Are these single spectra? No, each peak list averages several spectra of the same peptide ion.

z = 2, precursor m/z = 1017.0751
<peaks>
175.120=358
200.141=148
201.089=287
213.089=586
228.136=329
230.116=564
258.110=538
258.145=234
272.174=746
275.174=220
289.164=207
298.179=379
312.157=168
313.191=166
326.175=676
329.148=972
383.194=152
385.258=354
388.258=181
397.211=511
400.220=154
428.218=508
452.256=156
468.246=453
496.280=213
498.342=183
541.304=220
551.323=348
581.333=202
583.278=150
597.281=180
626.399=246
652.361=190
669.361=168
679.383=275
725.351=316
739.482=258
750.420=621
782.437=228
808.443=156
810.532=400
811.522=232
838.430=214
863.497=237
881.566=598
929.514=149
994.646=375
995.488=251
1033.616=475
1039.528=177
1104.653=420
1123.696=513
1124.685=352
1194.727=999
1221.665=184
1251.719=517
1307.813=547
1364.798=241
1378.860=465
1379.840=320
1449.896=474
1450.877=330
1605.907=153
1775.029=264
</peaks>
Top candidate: AEQVLQLFAGLIAQYIQK - near certain, 99%
Matched intensity: 30%
Bonds covered: 14 of 17
Residues the ladder does not order: A1-E2, G10-L11, Q17-K18
Fragment annotation: y2 (275.174), y3 (388.258), y4 (551.323), y5 (679.383), y6 (750.420), y7 (863.497), y9 (1033.616), y10 (1104.653), y11 (1251.719), y12 (1364.798), b2 (201.089), b3 (329.148), b4 (428.218), b5 (541.304), b6 (669.361), b7 (782.437), b8 (929.514), y2-NH3 (258.145), a4 (400.220), IAQ internal (313.191)

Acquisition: The sample is from Escherichia coli. Precursor fragmentation: HCD.